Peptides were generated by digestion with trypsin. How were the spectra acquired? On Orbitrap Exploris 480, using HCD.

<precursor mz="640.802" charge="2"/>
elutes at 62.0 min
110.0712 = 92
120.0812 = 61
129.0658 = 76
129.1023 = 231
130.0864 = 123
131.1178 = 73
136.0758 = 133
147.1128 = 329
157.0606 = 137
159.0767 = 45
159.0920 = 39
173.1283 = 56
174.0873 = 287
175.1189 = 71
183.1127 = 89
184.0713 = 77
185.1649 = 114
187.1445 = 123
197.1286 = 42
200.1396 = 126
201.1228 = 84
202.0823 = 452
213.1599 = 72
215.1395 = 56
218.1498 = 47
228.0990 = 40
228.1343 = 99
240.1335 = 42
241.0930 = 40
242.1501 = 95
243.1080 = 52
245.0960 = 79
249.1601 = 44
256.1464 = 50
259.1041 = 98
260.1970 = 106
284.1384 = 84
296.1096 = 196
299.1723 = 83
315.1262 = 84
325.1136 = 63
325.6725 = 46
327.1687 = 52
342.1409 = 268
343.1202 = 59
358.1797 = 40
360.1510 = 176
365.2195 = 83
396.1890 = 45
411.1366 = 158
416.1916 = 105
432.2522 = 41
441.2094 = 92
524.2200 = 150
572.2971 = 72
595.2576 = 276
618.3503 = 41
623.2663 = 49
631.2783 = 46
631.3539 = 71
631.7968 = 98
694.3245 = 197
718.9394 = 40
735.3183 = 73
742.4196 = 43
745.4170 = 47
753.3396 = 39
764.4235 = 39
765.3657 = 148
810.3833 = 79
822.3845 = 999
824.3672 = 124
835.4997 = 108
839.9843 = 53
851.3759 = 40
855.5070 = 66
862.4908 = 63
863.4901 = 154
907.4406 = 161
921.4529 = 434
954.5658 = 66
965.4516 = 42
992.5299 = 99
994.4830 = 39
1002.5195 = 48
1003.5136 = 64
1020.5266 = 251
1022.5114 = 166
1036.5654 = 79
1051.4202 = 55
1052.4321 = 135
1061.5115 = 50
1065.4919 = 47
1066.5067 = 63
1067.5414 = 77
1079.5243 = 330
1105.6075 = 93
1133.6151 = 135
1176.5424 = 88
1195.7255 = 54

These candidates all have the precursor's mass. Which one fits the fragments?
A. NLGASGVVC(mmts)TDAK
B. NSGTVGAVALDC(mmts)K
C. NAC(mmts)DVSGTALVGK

The answer is NSGTVGAVALDC(mmts)K, option B.

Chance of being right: 0.99
Identified fragments:
129.0658 internal GA
129.1023 y1-H2O
130.0864 y1-NH3
147.1128 y1
159.0767 internal GT
173.1283 internal TV-CO
174.0873 a2
183.1127 internal TV-H2O
184.0713 b2-H2O
201.1228 internal TV
202.0823 b2
228.1343 internal VGA
241.0930 b3-H2O
242.1501 internal AVA
259.1041 b3
296.1096 y2
299.1723 internal GAVA
342.1409 b4-H2O
360.1510 b4
411.1366 y3
441.2094 b5-H2O
524.2200 y4
595.2576 y5
631.7968 p-H2O++
694.3245 y6
765.3657 y7
822.3845 y8
921.4529 y9
1061.5115 y11-H2O
1079.5243 y11